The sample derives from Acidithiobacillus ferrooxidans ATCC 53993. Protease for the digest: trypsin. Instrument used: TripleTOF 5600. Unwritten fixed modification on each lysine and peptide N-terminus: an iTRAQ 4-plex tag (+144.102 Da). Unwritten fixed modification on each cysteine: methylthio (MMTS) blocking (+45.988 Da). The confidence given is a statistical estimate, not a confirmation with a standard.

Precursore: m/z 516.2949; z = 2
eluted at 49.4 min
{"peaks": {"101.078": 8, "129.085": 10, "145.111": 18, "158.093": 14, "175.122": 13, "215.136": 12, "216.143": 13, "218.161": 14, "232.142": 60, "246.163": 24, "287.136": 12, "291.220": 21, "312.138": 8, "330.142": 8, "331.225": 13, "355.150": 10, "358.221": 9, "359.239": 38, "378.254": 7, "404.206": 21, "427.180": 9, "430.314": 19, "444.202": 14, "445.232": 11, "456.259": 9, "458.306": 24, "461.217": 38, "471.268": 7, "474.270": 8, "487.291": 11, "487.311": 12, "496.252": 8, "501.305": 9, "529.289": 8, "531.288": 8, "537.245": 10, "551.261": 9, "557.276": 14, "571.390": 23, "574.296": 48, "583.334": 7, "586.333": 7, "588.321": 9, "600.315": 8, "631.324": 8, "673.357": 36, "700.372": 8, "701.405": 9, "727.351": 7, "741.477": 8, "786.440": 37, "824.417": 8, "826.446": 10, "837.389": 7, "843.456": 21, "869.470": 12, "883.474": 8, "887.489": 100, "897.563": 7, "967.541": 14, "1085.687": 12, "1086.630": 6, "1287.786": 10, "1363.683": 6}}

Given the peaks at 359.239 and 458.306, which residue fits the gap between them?
The observed gap, 99.067, agrees with the residue mass of valine (V), 99.068.

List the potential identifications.
TLVLGGDGR [0.99]

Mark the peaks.
| m/z | ion |
|---|---|
| 158.093 | y1-NH3 |
| 175.122 | y1 |
| 218.161 | a1 |
| 232.142 | y2 |
| 330.142 | y3-NH3 |
| 359.239 | b2 |
| 430.314 | a3 |
| 458.306 | b3 |
| 461.217 | y5 |
| 557.276 | y6-NH3 |
| 571.390 | b4 |
| 574.296 | y6 |
| 673.357 | y7 |
| 786.440 | y8 |

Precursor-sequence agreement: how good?
Theory gives m/z 516.3019; the error is then -13.6 ppm.

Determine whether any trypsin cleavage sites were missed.
None were missed.

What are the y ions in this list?
y1, y2, y5, y6, y7 and y8.

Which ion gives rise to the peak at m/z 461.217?
Assignment for m/z 461.217: y5, i.e. the last 5 residues (GGDGR), charge 1+.